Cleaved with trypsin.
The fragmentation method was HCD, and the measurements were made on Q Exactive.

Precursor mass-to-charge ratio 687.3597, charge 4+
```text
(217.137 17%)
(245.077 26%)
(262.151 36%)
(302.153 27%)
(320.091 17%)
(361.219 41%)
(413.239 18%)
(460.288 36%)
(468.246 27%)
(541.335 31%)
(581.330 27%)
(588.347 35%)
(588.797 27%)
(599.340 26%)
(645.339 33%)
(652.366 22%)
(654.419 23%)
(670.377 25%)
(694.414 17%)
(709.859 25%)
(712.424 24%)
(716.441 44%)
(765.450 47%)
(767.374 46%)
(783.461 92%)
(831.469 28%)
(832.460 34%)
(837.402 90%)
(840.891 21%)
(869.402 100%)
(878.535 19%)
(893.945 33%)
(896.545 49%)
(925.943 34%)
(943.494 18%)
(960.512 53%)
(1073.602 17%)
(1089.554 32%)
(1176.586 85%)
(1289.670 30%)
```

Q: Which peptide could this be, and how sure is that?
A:
  ELKDIIAILGM[+15.9949]DELSEEDKQVVSR [high, 99%]

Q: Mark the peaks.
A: 262.151 -> y2; 361.219 -> y3; 460.288 -> y4; 588.347 -> y5; 716.441 -> y6; 831.469 -> y7; 960.512 -> y8; 1089.554 -> y9; 1176.586 -> y10; 588.797 -> y10²⁺; 1289.670 -> y11; 645.339 -> y11²⁺; 709.859 -> y12²⁺; 767.374 -> y13²⁺; 840.891 -> y14²⁺; 869.402 -> y15²⁺; 925.943 -> y16²⁺; 599.340 -> b5; 712.424 -> b6; 783.461 -> b7; 896.545 -> b8; 837.402 -> y15-CH4SO²⁺; 893.945 -> y16-CH4SO²⁺; 468.246 -> b4-H2O; 581.330 -> b5-H2O; 694.414 -> b6-H2O; 765.450 -> b7-H2O; 878.535 -> b8-H2O; 245.077 -> int DE; 320.091 -> int GM[+15.9949]D; 413.239 -> int DIIA

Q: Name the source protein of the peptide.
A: ATP synthase subunit beta (atpD, B6EHG4), residues 377 to 400.

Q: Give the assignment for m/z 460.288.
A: m/z 460.288 is labelled y4, which refers to the last 4 residues (VVSR), charge 1+.